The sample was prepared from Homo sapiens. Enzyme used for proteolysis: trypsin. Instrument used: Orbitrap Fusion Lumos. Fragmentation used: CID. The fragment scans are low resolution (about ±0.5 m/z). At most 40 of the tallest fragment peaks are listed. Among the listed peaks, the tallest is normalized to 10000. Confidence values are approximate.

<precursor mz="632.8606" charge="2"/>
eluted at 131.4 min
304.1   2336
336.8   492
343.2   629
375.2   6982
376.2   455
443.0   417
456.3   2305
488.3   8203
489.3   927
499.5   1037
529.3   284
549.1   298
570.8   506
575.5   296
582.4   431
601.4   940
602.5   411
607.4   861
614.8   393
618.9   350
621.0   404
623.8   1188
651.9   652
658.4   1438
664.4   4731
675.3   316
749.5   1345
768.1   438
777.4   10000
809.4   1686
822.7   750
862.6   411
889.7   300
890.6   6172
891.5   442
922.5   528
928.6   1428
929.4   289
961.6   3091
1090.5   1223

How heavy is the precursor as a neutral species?
A neutral mass of 1263.707 Da follows from (m/z − 1.00728) × 2.

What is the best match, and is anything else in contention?
1. (+229.16)-LLC(+47.98)GLLAER (90%)

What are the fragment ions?
304.1 = y2+, 343.2 = b1+, 375.2 = y3+, 376.2 = y3+ isotope, 456.3 = b2+, 488.3 = y4+, 489.3 = y4+ isotope, 601.4 = y5+, 602.5 = y5+ isotope, 607.4 = b3+, 623.8 = precursor-H2O++, 658.4 = y6+, 664.4 = b4+, 749.5 = a5+, 777.4 = b5+, 809.4 = y7+, 862.6 = a6+, 890.6 = b6+, 891.5 = b6+ isotope, 922.5 = y8+, 961.6 = b7+, 1090.5 = b8+

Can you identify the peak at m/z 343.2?
Ion: b1+. m/z: 343.2. Corresponds to the first residue (L), charge 1+.

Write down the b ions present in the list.
b1, b2, b3, b4, b5, b6, b7 and b8.